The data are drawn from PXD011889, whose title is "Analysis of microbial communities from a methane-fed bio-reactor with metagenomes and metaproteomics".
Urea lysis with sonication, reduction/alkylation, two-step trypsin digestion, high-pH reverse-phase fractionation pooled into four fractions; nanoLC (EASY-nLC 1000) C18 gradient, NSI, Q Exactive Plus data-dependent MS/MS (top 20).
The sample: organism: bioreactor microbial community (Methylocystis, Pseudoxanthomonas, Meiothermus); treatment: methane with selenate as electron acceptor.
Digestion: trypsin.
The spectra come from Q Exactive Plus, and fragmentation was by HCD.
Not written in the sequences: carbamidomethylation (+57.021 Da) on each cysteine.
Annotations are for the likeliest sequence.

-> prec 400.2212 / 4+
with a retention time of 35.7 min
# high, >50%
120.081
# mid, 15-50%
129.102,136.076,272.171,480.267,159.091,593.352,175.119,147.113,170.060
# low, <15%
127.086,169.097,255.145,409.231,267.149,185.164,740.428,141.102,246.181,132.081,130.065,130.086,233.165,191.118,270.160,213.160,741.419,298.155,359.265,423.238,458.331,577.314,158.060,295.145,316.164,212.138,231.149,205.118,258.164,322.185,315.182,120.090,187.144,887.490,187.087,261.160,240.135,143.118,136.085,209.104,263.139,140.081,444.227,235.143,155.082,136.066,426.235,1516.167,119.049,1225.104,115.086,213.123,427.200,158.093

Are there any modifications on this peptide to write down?
No, none to report.

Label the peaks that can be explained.
  175.119 y1
  272.171 y2
  409.231 y3
  205.118 y3^2+
  480.267 y4
  593.352 y5
  887.490 y7
  158.093 y1-17
  255.145 y2-17
  141.102 internal PA-28
  169.097 internal PA
  209.104 internal AH
  233.165 internal FL-28
  261.160 internal FL
  267.149 internal FF-28
  295.145 internal FF
  315.182 internal WK
  316.164 internal PAF
  322.185 internal LAH
  426.235 internal KEPA
  444.227 internal WKE
  120.081 imm. F
  159.091 imm. W

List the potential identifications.
VWKEPAFFLAHPR (almost certain)